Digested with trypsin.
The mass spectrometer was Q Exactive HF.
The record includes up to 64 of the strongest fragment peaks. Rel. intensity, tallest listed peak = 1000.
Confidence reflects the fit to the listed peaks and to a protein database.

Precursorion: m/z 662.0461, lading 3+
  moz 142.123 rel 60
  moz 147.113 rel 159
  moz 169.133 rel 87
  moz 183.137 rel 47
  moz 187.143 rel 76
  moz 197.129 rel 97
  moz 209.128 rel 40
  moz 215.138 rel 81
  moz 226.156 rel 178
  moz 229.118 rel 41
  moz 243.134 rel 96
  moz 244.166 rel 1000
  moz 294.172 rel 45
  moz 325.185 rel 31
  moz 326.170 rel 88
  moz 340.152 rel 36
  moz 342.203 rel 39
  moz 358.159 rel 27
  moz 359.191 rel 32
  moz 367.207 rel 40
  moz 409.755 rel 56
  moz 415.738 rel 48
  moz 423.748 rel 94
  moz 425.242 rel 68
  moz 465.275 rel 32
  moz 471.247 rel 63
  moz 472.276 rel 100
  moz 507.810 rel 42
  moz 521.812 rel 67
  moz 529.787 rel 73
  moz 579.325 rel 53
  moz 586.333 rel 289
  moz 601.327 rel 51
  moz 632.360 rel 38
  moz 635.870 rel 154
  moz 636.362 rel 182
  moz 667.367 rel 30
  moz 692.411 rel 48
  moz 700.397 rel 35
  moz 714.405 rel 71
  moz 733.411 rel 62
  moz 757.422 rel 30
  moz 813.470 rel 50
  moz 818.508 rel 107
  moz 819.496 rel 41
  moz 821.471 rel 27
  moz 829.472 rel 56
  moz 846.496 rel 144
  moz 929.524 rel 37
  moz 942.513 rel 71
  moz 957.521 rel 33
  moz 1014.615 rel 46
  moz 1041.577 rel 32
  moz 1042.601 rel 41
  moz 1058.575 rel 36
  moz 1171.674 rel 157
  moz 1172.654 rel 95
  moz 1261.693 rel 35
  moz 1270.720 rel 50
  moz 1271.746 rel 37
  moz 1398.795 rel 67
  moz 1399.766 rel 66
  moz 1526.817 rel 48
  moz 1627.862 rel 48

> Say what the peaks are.
147.113 y1 +K | 244.166 y2 +P | 359.191 y3 +D | 472.276 y4 +L | 601.327 y5 +E | 714.405 y6 +L | 813.470 y7 +V | 942.513 y8 +E | 1041.577 y9 +V | 821.471 y14^2 | 215.138 b2 +IT | 636.362 b5 +QHR | 733.411 b6 +P | 367.207 b6^2 | 846.496 b7 +L | 423.748 b7^2 | 1042.601 b9 +PV | 521.812 b9^2 | 1171.674 b10 +E | 586.333 b10^2 | 1270.720 b11 +V | 635.870 b11^2 | 692.411 b12^2 +L | 226.156 y2-H2O | 197.129 b2-H2O | 325.185 b3-H2O | 326.170 b3-NH3 | 829.472 b7-NH3 | 187.143 a2 | 1014.615 a9 | 229.118 VE internal | 243.134 LE internal | 340.152 ELD-H2O internal | 342.203 EVL internal | 358.159 ELD internal | 425.242 PVEV internal | 471.247 EVLE internal | 667.367 PVEVLE internal

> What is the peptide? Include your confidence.
- ITQHRPLPVEVLELDPK (0.99)

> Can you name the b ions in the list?
b2, b5, b6, b7, b9, b10, b11 and b12.

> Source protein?
Pyruvate oxidase (spxB, Q54970, Streptococcus pneumoniae), residues 538 to 554.